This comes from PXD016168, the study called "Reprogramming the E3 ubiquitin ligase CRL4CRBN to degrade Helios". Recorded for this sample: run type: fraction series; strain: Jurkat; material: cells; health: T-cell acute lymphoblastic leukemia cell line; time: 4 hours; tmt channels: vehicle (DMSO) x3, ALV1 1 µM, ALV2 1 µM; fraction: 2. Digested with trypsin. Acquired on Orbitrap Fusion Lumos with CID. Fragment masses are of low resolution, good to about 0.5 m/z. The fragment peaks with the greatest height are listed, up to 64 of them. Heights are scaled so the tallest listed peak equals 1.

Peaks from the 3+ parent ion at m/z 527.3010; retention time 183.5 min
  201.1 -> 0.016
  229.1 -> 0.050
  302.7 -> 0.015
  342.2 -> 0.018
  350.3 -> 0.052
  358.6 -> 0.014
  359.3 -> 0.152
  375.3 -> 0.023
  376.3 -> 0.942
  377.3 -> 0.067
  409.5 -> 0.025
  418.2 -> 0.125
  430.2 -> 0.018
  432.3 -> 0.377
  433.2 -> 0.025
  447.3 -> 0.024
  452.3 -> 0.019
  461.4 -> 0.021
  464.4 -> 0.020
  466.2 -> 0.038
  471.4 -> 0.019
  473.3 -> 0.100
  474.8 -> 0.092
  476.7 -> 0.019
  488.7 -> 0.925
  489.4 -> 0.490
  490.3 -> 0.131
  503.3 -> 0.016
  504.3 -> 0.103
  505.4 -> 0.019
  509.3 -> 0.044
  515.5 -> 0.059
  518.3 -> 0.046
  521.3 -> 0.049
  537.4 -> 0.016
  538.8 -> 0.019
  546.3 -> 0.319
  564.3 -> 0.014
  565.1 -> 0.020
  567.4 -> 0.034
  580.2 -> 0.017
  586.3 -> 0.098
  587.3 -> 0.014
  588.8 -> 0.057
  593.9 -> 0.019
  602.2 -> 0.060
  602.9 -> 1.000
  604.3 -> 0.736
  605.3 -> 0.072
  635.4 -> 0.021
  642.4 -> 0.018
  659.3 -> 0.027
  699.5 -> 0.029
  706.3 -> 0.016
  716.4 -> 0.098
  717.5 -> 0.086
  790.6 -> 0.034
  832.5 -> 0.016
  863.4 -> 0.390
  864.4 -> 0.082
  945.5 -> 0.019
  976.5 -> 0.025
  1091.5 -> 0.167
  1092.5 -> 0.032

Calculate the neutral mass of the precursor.
1578.881 Da, found by subtracting 1.00728 from the m/z and multiplying the difference by 3.

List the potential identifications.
{"(+229.16)-DWAGGFLDLK(+229.16)": 0.99}

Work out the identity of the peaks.
b9++: 602.9
y1+: 376.3
b7++: 488.7
y3+: 604.3
y2+: 489.4
b6+: 863.4
b6++: 432.3
b8++: 546.3
b8+: 1091.5
y2+ iso1: 490.3
b5+: 716.4
y3-H2O+: 586.3
y4+: 717.5
b6+ iso1: 864.4
y3+ iso1: 605.3
y1+ iso1: 377.3
b3+: 602.2
prec-H2O+++: 521.3
b8+ iso1: 1092.5
y4-H2O+: 699.5
b4+: 659.3
b7+: 976.5
y6++: 461.4
y3-H2O+ iso1: 587.3

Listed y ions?
y1, y2, y3, y4 and y6.

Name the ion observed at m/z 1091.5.
The ion at m/z 1091.5 is b8+, corresponding to the first 8 residues (DWAGGFLD), charge 1+.